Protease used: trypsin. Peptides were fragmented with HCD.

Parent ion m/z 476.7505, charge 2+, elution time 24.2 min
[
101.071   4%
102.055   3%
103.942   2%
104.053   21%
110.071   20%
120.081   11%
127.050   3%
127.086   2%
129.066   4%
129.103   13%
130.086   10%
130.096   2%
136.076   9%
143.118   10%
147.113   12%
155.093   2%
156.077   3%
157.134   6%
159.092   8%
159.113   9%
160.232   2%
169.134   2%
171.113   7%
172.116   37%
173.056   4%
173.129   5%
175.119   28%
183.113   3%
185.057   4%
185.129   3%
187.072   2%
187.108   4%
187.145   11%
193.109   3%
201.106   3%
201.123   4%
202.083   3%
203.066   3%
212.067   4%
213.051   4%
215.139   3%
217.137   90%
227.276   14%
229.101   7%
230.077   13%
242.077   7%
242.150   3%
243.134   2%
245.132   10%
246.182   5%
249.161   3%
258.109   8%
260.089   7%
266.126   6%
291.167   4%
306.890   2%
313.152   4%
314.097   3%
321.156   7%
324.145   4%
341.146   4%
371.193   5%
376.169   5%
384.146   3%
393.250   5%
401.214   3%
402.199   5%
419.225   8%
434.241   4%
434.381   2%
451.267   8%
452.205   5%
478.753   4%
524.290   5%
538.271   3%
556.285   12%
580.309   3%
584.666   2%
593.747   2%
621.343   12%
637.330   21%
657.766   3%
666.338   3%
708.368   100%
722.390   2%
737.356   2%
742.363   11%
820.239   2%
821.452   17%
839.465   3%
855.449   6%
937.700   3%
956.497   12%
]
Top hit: MIAGELYR (confident, 99%)
Modifications: none
Error: +1.7 ppm
Explained intensity: 47%
Bond coverage: 6 of 7
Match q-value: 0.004
Observed mass: 951.486 Da
Order taken from the database: L6-Y7
Peak assignments:
  101.071 int(AG-CO)
  102.055 imm. E
  104.053 imm. M
  129.066 int(AG)
  136.076 imm. Y
  157.134 int(IA-CO)
  175.119 y1
  185.129 int(IA)
  187.072 int(GE)
  215.139 int(EL-CO)
  217.137 a2
  242.150 int(IAG)
  243.134 int(EL)
  245.132 b2
  258.109 int(AGE)
  321.156 y2-NH3
  371.193 int(IAGE)
  434.241 y3-NH3
  451.267 y3
  580.309 y4
  637.330 y5
  708.368 y6
  821.452 y7